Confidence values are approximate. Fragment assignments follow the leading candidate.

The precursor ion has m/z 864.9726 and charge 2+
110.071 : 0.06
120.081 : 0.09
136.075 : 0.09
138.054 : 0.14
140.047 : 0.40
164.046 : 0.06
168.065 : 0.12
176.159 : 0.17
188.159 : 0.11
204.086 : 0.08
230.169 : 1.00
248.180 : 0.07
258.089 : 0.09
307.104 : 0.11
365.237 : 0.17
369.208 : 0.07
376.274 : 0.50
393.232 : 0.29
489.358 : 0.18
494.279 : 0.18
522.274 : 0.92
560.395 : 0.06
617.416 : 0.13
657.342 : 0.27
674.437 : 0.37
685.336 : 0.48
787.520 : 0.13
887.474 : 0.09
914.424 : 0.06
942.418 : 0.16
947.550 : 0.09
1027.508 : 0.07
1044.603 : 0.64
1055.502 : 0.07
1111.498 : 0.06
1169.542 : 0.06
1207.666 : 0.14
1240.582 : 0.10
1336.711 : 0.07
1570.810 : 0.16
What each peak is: 376.274 y1; 489.358 y2; 560.395 y3; 617.416 y4; 674.437 y5; 787.520 y6; 947.550 y7; 1044.603 y8; 1207.666 y9; 1336.711 y10; 393.232 b1; 522.274 b2; 685.336 b3; 942.418 b5; 1055.502 b6; 1169.542 b8; 1240.582 b9; 365.237 a1; 494.279 a2; 657.342 a3; 914.424 a5; 1027.508 a6; 258.089 PC[+57.0215] internal; 136.075 Imm-Y; 230.169 intact tag
Shortlist:
  [+229.1629]-YEYPC[+57.0215]IGGAIK[+229.1629], 99%
Share of listed intensity explained: 78%; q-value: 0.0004; Species: Nematostella vectensis; Observed mass: 1727.931 Da

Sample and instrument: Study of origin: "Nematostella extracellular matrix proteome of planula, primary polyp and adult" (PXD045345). Sample source (organism): Nematostella vectensis. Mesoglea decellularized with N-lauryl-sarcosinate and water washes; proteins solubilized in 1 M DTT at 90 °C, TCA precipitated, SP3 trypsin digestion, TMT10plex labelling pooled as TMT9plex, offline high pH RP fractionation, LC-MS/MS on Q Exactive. The sample: material: decellularized mesoglea (extracellular matrix). Enzyme: trypsin. Acquisition instrument: Q Exactive.